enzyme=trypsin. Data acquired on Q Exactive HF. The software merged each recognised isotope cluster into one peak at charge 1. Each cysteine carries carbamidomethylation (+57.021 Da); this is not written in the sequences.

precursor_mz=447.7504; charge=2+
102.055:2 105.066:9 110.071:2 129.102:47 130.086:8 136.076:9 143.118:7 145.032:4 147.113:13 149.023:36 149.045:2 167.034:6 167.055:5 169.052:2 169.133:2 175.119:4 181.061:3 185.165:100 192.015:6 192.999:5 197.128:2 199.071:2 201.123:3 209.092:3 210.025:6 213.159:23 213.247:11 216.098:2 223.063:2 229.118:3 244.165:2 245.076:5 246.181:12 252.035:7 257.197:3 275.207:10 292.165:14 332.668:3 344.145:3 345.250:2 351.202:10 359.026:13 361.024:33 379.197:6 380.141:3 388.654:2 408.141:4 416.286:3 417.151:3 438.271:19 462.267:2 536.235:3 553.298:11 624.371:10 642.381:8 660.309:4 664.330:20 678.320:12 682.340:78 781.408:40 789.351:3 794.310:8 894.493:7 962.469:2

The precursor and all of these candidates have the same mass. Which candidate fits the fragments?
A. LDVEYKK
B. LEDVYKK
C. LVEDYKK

C, which is LVEDYKK. Matched b and y ions by option: 5 for A, 4 for B and 7 for C.

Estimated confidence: 99%
Peaks accounted for: 147.113 = y1, 275.207 = y2, 438.271 = y3, 553.298 = y4, 682.340 = y5, 781.408 = y6, 213.159 = b2, 129.102 = y1-H2O, 130.086 = y1-NH3, 257.197 = y2-H2O, 664.330 = y5-H2O, 332.668 = y5-H2O++, 185.165 = a2, 894.493 = prec, 201.123 = internal VE-CO, 229.118 = internal VE, 245.076 = internal ED, 292.165 = internal YK, 344.145 = internal VED, 408.141 = internal EDY, 536.235 = internal EDYK, 102.055 = imm(E), 136.076 = imm(Y)